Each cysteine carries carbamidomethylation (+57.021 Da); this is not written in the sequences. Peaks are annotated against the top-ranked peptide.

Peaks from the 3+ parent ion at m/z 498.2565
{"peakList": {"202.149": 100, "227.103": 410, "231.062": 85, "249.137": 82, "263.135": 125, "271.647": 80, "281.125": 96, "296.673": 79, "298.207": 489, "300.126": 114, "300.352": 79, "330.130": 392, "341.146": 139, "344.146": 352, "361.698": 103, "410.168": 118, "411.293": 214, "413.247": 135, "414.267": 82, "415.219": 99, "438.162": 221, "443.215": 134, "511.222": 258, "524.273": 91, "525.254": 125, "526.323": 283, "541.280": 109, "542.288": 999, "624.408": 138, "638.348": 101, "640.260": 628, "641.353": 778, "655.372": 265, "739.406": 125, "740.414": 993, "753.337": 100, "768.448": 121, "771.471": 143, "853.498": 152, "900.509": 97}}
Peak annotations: 542.288 = b5-H3PO4 | 740.414 = y6 | 641.353 = y5 | 640.260 = b5 | 298.207 = y2 | 330.130 = int VDD | 344.146 = int DDL | 526.323 = y4 | 655.372 = b6-H3PO4 | 511.222 = b4 | 411.293 = y3 | 853.498 = y7 | 341.146 = int PNE | 413.247 = b4-H3PO4 | 443.215 = int LVDD | 300.126 = b2 | 361.698 = y6-H2O^2 | 202.149 = b2-H3PO4 | 753.337 = b6 | 231.062 = int DD | 271.647 = b5-H3PO4^2
Top candidate: K[Label:2H(4)]S[Phospho]PNELVDDLFK[Label:2H(4)] - confident
PTMs: a SILAC label on K1, phosphorylation on S2 and a SILAC label on K12 | Calculated mass: 1491.7462 Da | Explained intensity: 74% | Bonds covered: 8 of 11 | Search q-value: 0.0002 | Precursor neutral mass: 1491.748 Da | Stretches of unproven order: K1-S2, P3-N4, F11-K12

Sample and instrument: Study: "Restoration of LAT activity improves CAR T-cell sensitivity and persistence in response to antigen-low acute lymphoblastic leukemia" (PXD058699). Taxon: Homo sapiens. Conditions of this sample: strain: Jurkat (CD22BBz CAR clone) co-incubated with NALM6; material: cells; time: 15 min co-incubation; extract: phosphopeptides (TiO2 and Fe-NTA enrichment); fraction: high pH fraction 6. Digested with trypsin. For these measurements the instrument was Q Exactive HF-X and fragmentation was done by HCD.